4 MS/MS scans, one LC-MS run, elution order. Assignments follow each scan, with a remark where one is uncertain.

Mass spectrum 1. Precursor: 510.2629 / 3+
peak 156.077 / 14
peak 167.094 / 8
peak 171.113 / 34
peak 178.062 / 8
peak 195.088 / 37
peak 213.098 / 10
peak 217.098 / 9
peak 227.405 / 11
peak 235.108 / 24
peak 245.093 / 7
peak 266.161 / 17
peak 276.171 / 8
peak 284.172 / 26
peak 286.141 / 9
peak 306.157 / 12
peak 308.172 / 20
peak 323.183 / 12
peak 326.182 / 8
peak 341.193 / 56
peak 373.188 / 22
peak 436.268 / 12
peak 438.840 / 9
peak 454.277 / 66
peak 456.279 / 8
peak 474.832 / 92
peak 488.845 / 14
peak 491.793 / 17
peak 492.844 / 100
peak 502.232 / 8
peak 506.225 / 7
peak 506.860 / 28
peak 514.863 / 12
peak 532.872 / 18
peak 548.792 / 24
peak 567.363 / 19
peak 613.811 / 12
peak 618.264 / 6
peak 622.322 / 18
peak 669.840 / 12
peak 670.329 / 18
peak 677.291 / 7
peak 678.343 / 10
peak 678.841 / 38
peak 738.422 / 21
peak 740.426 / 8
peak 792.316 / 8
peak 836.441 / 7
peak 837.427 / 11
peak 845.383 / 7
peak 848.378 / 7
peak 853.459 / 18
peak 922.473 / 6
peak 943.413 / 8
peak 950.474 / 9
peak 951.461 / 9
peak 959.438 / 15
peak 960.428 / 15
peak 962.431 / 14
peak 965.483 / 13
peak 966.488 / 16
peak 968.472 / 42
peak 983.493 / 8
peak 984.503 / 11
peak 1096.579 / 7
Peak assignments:
y2 +HK 284.172
y3 +G 341.193
y4 +L 454.277
y5 +I 567.363
y7 +GN 738.422
y8 +D 853.459
y9 +D 968.472
y10 +K 1096.579
y10++ 548.792
y11++ +F 622.322
b2 +GI 171.113
b3 +D 286.141
b8 848.378
b9 +N 962.431
y2-H2O 266.161
y3-H2O 323.183
y4-H2O 436.268
y8-NH3 836.441
y9-H2O 950.474
y9-NH3 951.461
y11-NH3++ 613.811
int. LGH 308.172
int. DFKD 506.225
Rank 1: GIDFKDDGNILGHK
How sure: 75%
Other candidates: anything else, 25%

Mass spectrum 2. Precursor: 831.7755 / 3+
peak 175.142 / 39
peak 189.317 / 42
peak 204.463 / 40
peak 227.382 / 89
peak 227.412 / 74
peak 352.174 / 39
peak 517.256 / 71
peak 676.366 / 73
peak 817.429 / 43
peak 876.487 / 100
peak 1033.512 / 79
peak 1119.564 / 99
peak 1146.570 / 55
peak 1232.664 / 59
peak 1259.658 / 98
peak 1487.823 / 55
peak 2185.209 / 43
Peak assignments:
y6 676.366
y8 +SI 876.487
y10 +NE 1119.564
y11 +I 1232.664
b7 817.429
b9 +TD 1033.512
b9++ 517.256
b10 +L 1146.570
b11 +L 1259.658
Rank 1: AM(ox)LRDLTTDLLINESIVTTEAR isolated at M+2
How sure: 90%

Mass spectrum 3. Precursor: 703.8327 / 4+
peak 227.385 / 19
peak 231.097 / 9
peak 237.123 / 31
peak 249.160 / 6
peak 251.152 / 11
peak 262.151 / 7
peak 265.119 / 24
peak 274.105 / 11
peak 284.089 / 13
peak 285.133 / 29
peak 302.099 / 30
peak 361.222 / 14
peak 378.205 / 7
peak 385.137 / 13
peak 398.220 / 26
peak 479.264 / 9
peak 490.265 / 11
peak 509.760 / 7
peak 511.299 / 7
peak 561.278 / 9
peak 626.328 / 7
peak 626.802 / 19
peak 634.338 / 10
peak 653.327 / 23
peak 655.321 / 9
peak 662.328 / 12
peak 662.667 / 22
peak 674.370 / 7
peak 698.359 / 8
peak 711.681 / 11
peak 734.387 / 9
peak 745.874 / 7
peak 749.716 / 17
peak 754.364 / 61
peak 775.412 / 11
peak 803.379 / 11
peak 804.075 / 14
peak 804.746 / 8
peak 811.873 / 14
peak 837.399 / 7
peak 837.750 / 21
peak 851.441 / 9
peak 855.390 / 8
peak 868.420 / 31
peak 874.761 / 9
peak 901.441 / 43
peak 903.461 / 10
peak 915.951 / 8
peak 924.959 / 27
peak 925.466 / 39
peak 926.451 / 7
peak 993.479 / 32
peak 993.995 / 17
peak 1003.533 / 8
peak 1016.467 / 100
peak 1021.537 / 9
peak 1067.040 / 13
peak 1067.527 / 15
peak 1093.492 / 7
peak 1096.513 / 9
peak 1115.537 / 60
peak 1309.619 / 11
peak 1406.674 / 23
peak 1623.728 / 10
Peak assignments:
y2 +SR 262.151
y3 +V 361.222
y4 +E 490.265
y5 +Y 653.327
y6 +T 754.364
y7 +F 901.441
y8 +D 1016.467
y9 +V 1115.537
y10++ +H 626.802
y11 +G 1309.619
y11++ 655.321
y12 +P 1406.674
y14++ +DT 811.873
y15++ +I 868.420
y16++ +L 924.959
y17++ +H 993.479
y17+++ 662.667
y18++ +F 1067.040
y18+++ 711.681
b3 +DGE 302.099
y4-NH3++ 237.123
y16-H2O++ 915.951
b3-H2O 284.089
b4-H2O 385.137
a3 274.105
int. ET 231.097
int. HL 251.152
int. TY 265.119
int. FH 285.133
int. TYI 378.205
int. IFH 398.220
int. HLID 479.264
y16++ M+1 925.466
Rank 1: DGETYIFHLIDTPGHVDFTYEVSR isolated at M+1
How sure: 90%

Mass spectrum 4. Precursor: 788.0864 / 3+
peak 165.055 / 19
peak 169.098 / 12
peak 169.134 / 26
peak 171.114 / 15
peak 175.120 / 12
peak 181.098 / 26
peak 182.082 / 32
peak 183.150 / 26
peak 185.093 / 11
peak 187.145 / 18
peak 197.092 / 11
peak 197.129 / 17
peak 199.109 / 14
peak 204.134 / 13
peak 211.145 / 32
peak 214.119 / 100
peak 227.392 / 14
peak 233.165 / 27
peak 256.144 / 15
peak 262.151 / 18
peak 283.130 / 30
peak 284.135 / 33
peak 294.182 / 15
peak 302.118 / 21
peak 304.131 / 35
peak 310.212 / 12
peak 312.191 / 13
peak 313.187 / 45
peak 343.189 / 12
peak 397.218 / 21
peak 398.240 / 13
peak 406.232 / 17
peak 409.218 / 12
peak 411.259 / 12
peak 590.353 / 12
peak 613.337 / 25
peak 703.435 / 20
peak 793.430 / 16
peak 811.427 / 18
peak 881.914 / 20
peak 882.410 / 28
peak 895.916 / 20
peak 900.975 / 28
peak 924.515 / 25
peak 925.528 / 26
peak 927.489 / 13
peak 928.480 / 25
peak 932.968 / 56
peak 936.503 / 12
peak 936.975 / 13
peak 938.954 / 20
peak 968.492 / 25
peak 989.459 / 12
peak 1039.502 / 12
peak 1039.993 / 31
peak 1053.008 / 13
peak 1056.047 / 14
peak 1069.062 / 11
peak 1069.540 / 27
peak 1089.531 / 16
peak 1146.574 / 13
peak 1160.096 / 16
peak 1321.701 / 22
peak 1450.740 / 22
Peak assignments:
y5 590.353
y6 +L 703.435
y12 1321.701
y13 +E 1450.740
y17++ 932.968
y18++ +A 968.492
b2 +VN 214.119
b3 +V 313.187
y17-CH4SO++ 900.975
b2-NH3 197.092
int. PGM(ox) 302.118
int. MTA 304.131
int. NVIA 398.240
Rank 1: VNVIAPGM(ox)IESDMTAILSDKIK isolated at M+1
How sure: 55%
Other candidates: VNVIAP(ox)GMIESDMTAILSDKIK isolated at M+1, 35%
Positional isomers that this scan does not fully resolve.

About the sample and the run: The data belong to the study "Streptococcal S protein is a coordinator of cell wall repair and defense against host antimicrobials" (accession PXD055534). Sample organism: Streptococcus pneumoniae D39. Cells grown in C+Y to OD600 0.2, detergent lysis and sonication, GFP-Trap pull-down; on-bead miST digestion (deoxycholate, chloroacetamide, Trypsin/LysC), SCX desalting; LC-MS/MS on Orbitrap Exploris 480. Sample conditions: strain: D39; material: cell lysate; medium: C+Y medium; time: exponential phase (OD600 0.2); extract: GFP-Trap pull-down. Protease used: trypsin. Run on Orbitrap Exploris 480.